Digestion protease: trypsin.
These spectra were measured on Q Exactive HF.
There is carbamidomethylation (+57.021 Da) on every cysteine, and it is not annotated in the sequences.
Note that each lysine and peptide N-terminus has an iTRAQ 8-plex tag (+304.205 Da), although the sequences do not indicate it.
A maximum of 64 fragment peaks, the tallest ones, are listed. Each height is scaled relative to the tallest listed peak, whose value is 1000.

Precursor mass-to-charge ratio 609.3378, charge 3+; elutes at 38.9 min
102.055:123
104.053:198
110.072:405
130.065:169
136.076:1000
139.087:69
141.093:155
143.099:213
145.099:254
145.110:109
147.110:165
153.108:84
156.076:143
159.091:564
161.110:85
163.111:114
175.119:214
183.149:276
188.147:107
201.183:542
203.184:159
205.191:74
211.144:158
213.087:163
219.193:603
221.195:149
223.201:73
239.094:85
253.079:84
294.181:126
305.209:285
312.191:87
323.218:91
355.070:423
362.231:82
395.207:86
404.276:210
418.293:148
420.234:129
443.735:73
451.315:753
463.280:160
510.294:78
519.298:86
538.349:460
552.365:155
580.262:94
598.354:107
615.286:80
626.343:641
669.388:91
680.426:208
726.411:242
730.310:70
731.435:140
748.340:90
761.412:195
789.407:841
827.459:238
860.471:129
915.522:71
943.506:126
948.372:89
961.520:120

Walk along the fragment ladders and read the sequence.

A neutral mass of 1824.992 Da follows from the precursor at m/z 609.3378 with charge 3+.

Stepping through the y ions from the C-terminus, beginning from water plus a proton (19.018):
y1 451.315: +432.297 = K(+304.21)
y2 538.349: +87.034 = S
y3 669.388: +131.039 = M
y4 726.411: +57.023 = G
y5 827.459: +101.048 = T
Whole peptide (MH+) minus the last y ion: 998.54 = an open gap

b series, read from the N-terminus, beginning at a proton (1.007):
b1 362.231: +361.224 = G with the terminal +304.21
b2 463.280: +101.049 = T
b3 626.343: +163.063 = Y
b4 789.407: +163.064 = Y

Given the precursor mass, the b ion at 789.407 and the y ion at 827.459 break bonds that are 210.14 apart: a gap that could be L/I + P

Reading, N- to C-terminus: GTYY[210.14]TGMSK (unresolved stretches are given as masses).

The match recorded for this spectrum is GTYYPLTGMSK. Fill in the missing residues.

210.14 = PL (calculated 210.137)
The whole peptide comes to 1824.991 Da, against 1824.992 measured.

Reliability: 0.99
Fragment matches: 136.076 [immonium Y], 789.407 [b4], 451.315 [y1], 626.343 [b3], 538.349 [y2], 726.411 [y4], 827.459 [y5], 104.053 [immonium M], 761.412 [a4], 463.280 [b2], 294.181 [internal PLT-H2O], 598.354 [a3], 669.388 [y3], 312.191 [internal PLT], 519.298 [y7 2+], 362.231 [b1], 510.294 [y7-H2O 2+]